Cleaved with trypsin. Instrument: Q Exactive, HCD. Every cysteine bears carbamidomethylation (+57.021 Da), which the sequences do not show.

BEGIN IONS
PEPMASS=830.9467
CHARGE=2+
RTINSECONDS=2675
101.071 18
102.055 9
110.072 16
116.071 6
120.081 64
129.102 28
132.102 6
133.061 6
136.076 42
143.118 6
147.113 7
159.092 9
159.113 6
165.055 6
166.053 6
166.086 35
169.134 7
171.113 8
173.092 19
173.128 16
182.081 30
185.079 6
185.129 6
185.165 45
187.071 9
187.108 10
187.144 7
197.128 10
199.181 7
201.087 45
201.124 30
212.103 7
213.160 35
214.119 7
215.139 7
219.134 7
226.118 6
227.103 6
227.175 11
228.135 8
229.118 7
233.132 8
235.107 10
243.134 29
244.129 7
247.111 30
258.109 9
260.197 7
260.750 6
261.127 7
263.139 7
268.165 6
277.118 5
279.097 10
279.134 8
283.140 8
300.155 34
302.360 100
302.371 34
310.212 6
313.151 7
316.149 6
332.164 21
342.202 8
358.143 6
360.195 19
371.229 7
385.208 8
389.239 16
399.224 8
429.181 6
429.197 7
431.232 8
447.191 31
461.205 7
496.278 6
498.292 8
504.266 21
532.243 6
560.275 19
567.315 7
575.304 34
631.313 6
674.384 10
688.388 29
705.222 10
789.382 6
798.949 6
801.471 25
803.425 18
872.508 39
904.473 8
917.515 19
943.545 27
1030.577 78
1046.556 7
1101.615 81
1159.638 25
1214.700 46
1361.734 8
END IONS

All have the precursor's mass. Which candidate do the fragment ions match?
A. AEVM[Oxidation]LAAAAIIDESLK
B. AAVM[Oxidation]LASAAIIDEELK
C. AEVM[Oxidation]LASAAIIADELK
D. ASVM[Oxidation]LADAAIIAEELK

Choose C, AEVM[Oxidation]LASAAIIADELK. The counts of b and y ions that match are 11 for A, 4 for B, 19 for C and 3 for D.

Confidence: 99%
Interpreted peaks:
102.055: E immonium
129.102: y1-H2O
147.113: y1
173.092: a2
201.087: b2
260.197: y2
300.155: b3
332.164: internal M[Oxidation]LA
360.195: internal VM[Oxidation]L
371.229: y3-H2O
389.239: y3
429.181: b4-H2O
429.197: internal IADE
431.232: internal VM[Oxidation]LA
447.191: b4
496.278: b5-CH4SO
504.266: y4
560.275: b5
567.315: b6-CH4SO
575.304: y5
631.313: b6
688.388: y6
789.382: b8
798.949: precursor-CH4SO²⁺
801.471: y7
872.508: y8
943.545: y9
1030.577: y10
1101.615: y11
1214.700: y12
1361.734: y13